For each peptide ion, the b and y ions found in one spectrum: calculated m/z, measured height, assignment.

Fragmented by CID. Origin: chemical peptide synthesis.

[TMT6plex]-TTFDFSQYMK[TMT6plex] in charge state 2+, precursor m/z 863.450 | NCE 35
331.2179: 6 (b1)
376.2757: 40 (y1)
432.2656: 9 (b2)
507.3162: 17 (y2)
574.2864: 2 (y7^2)
579.3340: 8 (b3)
647.8206: 2 (y8^2)
670.3796: 22 (y3)
694.3609: 100 (b4)
698.3444: 3 (y9^2)
798.4381: 63 (y4)
841.4293: 95 (b5)
885.4702: 18 (y5)
928.4614: 10 (b6)
1032.5386: 91 (y6)
1056.5199: 20 (b7)
1147.5656: 20 (y7)
1219.5833: 12 (b8)
1294.6339: 17 (y8)
1350.6238: 13 (b9)
1395.6816: 16 (y9)

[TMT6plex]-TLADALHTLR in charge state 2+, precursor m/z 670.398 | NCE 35
288.2030: 3 (y2)
331.2179: 12 (b1)
389.2507: 3 (y3)
444.3019: 9 (b2)
448.7511: 3 (y8^2)
476.2767: 11 (b7^2)
505.2931: 8 (y9^2)
515.3391: 12 (b3)
526.3096: 18 (y4)
526.8005: 8 (b8^2)
583.3425: 6 (b9^2)
630.3660: 100 (b4)
639.3937: 42 (y5)
701.4031: 14 (b5)
710.4308: 97 (y6)
814.4872: 25 (b6)
825.4577: 12 (y7)
896.4948: 18 (y8)
951.5461: 7 (b7)
1009.5789: 18 (y9)
1052.5938: 4 (b8)
1165.6779: 7 (b9)

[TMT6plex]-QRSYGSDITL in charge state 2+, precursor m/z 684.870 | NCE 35
233.1496: 5 (y2)
358.2288: 3 (b1)
454.7430: 3 (b6^2)
512.2565: 100 (b7^2)
514.3299: 5 (b2)
568.7985: 56 (b8^2)
601.3619: 5 (b3)
605.3141: 19 (y6)
619.3223: 47 (b9^2)
764.4252: 3 (b4)
821.4467: 2 (b5)
908.4788: 2 (b6)
1011.5106: 3 (y9)
1023.5057: 19 (b7)
1136.5897: 16 (b8)